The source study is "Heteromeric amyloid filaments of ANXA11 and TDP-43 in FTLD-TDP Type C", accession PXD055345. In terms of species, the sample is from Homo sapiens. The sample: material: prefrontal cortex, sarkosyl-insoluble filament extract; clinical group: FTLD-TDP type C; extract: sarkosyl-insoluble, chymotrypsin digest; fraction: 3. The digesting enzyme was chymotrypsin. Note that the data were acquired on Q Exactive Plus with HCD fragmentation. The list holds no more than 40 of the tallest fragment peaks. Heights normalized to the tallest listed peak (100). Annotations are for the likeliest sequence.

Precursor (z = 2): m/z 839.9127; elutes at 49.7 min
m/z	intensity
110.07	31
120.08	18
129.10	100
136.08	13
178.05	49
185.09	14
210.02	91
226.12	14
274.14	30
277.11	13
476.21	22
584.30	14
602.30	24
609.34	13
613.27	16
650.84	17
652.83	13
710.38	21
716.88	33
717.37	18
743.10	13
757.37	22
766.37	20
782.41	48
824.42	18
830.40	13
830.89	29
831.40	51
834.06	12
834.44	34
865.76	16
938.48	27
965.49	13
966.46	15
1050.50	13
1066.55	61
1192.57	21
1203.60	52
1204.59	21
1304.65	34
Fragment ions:
| m/z | ion |
|---|---|
| 609.34 | y5 |
| 710.38 | y6 |
| 938.48 | y8 |
| 1066.55 | y9 |
| 1203.60 | y10 |
| 602.30 | y10++ |
| 1304.65 | y11 |
| 652.83 | y11++ |
| 716.88 | y12++ |
| 782.41 | y13++ |
| 476.21 | b4 |
| 613.27 | b5 |
| 757.37 | b13++ |
| 831.40 | prec-NH3++ |
| 110.07 | H immonium |
| 120.08 | F immonium |
Match: DMKTHQEVTSSRLF (99%)
Monoisotopic mass: 1677.8145 Da
Error: -2.1 ppm
Species: Homo sapiens
Measured neutral mass: 1677.811 Da
Order not shown by the fragments: E7-V8, S10-L13